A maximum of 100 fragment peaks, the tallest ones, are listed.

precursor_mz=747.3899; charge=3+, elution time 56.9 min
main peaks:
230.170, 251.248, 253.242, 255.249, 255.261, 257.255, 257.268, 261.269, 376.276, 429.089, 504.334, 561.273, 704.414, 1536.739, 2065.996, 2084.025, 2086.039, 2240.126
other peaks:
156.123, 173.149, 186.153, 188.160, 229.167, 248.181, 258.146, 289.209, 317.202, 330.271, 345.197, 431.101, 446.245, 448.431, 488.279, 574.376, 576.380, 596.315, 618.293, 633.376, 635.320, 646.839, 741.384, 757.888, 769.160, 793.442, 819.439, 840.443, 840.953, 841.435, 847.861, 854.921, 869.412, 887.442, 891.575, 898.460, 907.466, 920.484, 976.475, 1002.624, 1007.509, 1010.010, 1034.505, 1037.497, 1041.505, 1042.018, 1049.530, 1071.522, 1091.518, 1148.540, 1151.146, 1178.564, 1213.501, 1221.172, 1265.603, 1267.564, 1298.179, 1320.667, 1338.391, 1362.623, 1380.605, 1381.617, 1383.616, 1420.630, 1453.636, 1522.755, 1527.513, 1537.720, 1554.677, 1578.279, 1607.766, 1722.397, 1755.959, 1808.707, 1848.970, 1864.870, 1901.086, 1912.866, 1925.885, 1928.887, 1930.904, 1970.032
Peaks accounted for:
* 230.170 = cleaved tag
* 1536.739 = b10+
* 561.273 = b3+
* 704.414 = y4+
* 376.276 = y1+
* 504.334 = y2+
* 1320.667 = b8+
* 1607.766 = b11+
* 1864.870 = b13+
* 819.439 = y5+
* 1265.603 = y9+
* 317.202 = b1+
* 633.376 = y3+
* 920.484 = y6+
* 446.245 = b2+
* 1178.564 = y8+
* 840.443 = y11++
* 618.293 = b4+
* 1049.530 = y7+
* 741.384 = precursor-H2O+++
* 488.279 = b5++
* 289.209 = a1+
* 596.315 = b7++
Potential peptides:
1. (+229.16)-SEDGK(+229.16)SEETDAEQK(+229.16)	secure, 99%
PTMs: a TMT 6/10/11-plex tag on the N-terminus, a TMT 6/10/11-plex tag on K5 and a TMT 6/10/11-plex tag on K14 | Elemental formula: C84[13C]12H157N20[15N]3O37 | Theoretical neutral mass: 2239.1424 Da | Matched intensity: 23% | Bonds covered: 13 of 13 | Neutral mass: 2239.148 Da

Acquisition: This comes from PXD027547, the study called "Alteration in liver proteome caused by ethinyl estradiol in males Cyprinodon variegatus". Sample: Cyprinodon variegatus. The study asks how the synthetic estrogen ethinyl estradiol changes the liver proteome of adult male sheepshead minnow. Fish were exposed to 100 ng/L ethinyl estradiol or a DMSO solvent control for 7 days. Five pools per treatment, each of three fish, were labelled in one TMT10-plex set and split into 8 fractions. Experimental condition: run type: fraction series; material: liver; sex: male; TMT mix: 5 ethinyl estradiol 100 ng/L pools and 5 solvent control (DMSO) pools; time: 7 days exposure. Cleaved with trypsin. The peptides were measured on LTQ Orbitrap Elite.